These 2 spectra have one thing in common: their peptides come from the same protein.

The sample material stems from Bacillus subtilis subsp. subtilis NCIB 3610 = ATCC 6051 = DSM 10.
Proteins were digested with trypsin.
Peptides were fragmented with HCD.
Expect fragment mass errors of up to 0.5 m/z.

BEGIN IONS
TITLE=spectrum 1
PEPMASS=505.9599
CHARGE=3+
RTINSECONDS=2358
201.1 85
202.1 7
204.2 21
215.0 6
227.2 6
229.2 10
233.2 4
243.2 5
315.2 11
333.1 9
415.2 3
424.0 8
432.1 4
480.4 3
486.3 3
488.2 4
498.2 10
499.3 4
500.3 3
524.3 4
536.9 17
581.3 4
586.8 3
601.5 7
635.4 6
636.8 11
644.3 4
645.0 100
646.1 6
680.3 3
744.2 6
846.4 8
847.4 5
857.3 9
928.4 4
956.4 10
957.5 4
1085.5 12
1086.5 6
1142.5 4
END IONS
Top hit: LLELSNPNHPLLR
Match confidence: secure, 99%
Assignments:
201.1: y3^2
227.2: b2
424.0: y7^2
480.4: y4-18
498.2: y4
499.3: y4 isotope
524.3: y9^2
635.4: y5
636.8: y11-17^2 or y11-18^2
645.0: y11^2
846.4: y7
847.4: y7 isotope

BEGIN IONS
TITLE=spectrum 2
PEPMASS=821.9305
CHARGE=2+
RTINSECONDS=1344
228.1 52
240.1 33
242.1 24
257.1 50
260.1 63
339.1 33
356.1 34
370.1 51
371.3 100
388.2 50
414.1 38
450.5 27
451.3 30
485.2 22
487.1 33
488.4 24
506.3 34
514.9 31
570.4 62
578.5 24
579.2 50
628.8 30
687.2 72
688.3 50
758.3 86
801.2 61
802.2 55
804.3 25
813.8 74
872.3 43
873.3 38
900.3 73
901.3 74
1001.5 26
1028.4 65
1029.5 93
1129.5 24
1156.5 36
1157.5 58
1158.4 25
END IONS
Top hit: RQEASDNVQQVQIK
Match confidence: secure, 99%
Assignments:
242.1: y2-18
257.1: a2
260.1: y2
370.1: y3-18
388.2: y3
414.1: b3
450.5: b8^2
485.2: b4
487.1: y4
687.2: b6
801.2: b7
900.3: b8
1028.4: b9
1156.5: b10

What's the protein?
Cyclic-di-AMP phosphodiesterase PgpH (pgpH, P46344).

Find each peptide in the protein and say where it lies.
RQEASDNVQQVQIK (231-244), LLELSNPNHPLLR (480-492).

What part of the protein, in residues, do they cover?
27 out of 711 residues (4%).